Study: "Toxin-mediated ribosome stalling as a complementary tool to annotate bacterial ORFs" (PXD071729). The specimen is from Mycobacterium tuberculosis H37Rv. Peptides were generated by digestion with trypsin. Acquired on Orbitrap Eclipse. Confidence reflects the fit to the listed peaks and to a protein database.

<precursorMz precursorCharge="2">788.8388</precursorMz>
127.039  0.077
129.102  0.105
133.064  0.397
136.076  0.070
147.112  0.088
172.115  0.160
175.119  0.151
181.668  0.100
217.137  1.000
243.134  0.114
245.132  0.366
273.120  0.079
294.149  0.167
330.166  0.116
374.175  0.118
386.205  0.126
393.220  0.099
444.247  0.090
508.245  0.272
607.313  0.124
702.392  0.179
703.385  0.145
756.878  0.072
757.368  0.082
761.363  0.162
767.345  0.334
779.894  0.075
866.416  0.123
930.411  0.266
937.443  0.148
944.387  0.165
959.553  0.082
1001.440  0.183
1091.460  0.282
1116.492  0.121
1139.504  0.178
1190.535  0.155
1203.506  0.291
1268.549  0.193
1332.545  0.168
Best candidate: MLESDAYC[Carbamidomethyl]VDVM[Oxidation]K (prob. 99%)
Modifications: carbamidomethylation on C8 and oxidation on M12 | Molecular formula: C65H105N15O24S3 | Calculated mass: 1575.6619 Da | Matched intensity: 62% | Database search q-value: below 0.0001 | Source protein: Copper-sensing transcriptional repressor CsoR (csoR, P9WP49) | Residues: 29-41 | Species: Mycobacterium tuberculosis | Neutral mass: 1575.663 Da
Assignments: a2 (217.137), b2 (245.132), y6 (767.345), y10 (1203.506), y4 (508.245), y7 (930.411), y11-CH4SO (1268.549), y8 (1001.440), y10-CH4SO (1139.504), y11 (1332.545), y2 (294.149), y8-CH4SO (937.443), y5 (607.313), b3 (374.175), int(LES) (330.166), int(LE) (243.134), y1-H2O (129.102), y3 (393.220), y4-CH4SO (444.247), y1 (147.112), imm. Y (136.076)